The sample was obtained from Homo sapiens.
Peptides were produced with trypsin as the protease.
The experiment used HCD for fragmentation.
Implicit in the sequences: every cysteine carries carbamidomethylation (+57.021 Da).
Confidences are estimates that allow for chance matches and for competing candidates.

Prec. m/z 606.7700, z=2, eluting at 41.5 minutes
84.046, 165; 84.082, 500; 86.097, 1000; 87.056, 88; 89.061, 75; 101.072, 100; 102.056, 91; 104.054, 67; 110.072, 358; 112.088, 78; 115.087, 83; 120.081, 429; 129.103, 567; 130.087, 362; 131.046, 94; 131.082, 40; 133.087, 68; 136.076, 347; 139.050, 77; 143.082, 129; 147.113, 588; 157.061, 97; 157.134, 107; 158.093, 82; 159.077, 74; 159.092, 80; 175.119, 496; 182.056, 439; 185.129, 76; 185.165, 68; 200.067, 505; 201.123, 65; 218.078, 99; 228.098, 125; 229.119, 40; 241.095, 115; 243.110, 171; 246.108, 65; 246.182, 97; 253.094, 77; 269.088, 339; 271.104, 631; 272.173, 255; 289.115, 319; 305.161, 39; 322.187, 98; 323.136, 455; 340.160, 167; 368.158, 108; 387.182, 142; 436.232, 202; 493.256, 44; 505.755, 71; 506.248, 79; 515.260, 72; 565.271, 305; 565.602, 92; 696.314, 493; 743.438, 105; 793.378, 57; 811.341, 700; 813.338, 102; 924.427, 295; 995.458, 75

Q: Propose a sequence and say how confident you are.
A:
  (carb)-SSALDMENFR (confidence 0.99)

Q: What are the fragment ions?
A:
imm(E-18)	84.046
imm(L/I)	86.097
imm(N)	87.056
imm(E)	102.056
imm(M)	104.054
imm(R-17)	112.088
imm(F)	120.081
b1	131.046
internal-SA-28	131.082
internal-AL-28	157.134
y1-17	158.093
internal-SA	159.077
y1	175.119
internal-AL	185.129
b2-18	200.067
internal-LD-28	201.123
b2	218.078
internal-LD	229.119
b3-18	271.104
b3	289.115
y2-17	305.161
y2	322.187
y3	436.232
y4	565.271
y5	696.314
y6	811.341
y7	924.427
y8	995.458